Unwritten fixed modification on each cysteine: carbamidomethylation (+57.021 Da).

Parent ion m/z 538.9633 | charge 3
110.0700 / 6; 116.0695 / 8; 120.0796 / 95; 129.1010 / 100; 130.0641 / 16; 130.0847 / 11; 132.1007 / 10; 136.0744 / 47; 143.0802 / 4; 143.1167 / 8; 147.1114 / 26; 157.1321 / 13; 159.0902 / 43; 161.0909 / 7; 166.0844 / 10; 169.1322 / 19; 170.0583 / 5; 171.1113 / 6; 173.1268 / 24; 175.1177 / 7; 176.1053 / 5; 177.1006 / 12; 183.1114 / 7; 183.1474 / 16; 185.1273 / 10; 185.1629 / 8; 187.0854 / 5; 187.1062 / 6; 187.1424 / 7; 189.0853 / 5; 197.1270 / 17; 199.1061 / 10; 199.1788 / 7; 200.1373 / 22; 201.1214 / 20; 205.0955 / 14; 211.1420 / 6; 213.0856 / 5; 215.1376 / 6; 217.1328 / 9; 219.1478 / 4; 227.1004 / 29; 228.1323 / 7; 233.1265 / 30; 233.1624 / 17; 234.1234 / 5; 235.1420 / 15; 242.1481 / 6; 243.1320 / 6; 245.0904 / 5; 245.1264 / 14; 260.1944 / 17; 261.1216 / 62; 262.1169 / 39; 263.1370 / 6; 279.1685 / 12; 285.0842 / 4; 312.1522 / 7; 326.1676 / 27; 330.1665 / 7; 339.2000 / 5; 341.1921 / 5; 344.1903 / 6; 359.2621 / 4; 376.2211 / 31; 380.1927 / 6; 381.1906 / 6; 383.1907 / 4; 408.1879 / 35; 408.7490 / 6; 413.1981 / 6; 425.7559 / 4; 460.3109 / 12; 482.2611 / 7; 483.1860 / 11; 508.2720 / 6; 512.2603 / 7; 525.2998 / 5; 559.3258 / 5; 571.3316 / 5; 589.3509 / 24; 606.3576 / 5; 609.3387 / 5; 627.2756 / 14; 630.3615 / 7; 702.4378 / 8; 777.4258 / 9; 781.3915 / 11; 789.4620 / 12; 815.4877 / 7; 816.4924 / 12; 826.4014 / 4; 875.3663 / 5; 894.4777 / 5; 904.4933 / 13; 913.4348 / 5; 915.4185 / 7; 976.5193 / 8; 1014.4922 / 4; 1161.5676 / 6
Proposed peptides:
  AKPEVWDSLETVIK [99%]
PTMs: none; Elemental formula: C74H119N17O23; Theoretical neutral mass: 1613.8665 Da; Precursor mass error: +1.0 ppm; Matched intensity: 24%; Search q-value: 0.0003
Ion assignments:
| m/z | ion |
|---|---|
| 147.1114 | y1 +K |
| 260.1944 | y2 +I |
| 359.2621 | y3 +V |
| 460.3109 | y4 +T |
| 589.3509 | y5 +E |
| 702.4378 | y6 +L |
| 789.4620 | y7 +S |
| 904.4933 | y8 +D |
| 200.1373 | b2 +AK |
| 525.2998 | b5 +PEV |
| 826.4014 | b7 +WD |
| 913.4348 | b8 +S |
| 129.1010 | y1-H2O |
| 130.0847 | y1-NH3 |
| 183.1114 | b2-NH3 |
| 508.2720 | b5-NH3 |
| 159.0902 | immonium W |

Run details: Sample conditions: organism: human gut metagenome; material: feces (ex vivo cultured gut microbiota). Enzyme: trypsin. Spectra were recorded on Orbitrap Exploris 480 using HCD fragmentation.